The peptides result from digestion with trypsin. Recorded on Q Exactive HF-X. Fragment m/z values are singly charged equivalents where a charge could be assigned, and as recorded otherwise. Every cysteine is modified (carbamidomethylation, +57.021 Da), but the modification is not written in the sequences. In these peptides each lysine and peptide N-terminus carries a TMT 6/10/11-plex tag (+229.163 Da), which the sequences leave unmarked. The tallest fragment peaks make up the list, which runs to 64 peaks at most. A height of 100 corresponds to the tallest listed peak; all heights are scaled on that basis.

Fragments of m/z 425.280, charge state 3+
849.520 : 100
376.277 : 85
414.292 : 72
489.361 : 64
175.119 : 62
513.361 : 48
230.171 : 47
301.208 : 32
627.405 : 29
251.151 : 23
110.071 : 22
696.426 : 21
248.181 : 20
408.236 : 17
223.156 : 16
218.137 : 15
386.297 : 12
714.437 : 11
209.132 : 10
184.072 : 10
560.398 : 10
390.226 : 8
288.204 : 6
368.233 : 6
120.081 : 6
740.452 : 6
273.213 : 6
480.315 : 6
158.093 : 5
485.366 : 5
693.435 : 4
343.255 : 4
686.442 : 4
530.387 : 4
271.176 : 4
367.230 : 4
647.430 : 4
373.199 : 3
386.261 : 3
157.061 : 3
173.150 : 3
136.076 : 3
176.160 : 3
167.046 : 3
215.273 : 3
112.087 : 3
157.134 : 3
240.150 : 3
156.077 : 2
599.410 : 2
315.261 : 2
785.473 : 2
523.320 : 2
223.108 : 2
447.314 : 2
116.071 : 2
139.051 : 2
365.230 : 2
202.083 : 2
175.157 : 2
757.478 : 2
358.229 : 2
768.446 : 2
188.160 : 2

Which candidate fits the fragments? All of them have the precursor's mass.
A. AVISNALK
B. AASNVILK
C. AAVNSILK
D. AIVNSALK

(D)
b and y ions matched in the spectrum: 7 for A, 4 for B, 4 for C and 10 for D.

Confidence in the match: 0.99
Assignments:
m/z 184.072: int NS-H2O
m/z 202.083: int NS
m/z 230.171: intact tag
m/z 273.213: a1
m/z 301.208: b1
m/z 376.277: y1
m/z 386.297: a2
m/z 414.292: b2
m/z 485.366: a3
m/z 489.361: y2
m/z 513.361: b3
m/z 560.398: y3
m/z 599.410: a4
m/z 627.405: b4
m/z 647.430: y4
m/z 686.442: a5
m/z 696.426: b5-H2O
m/z 714.437: b5
m/z 757.478: a6
m/z 768.446: b6-NH3
m/z 785.473: b6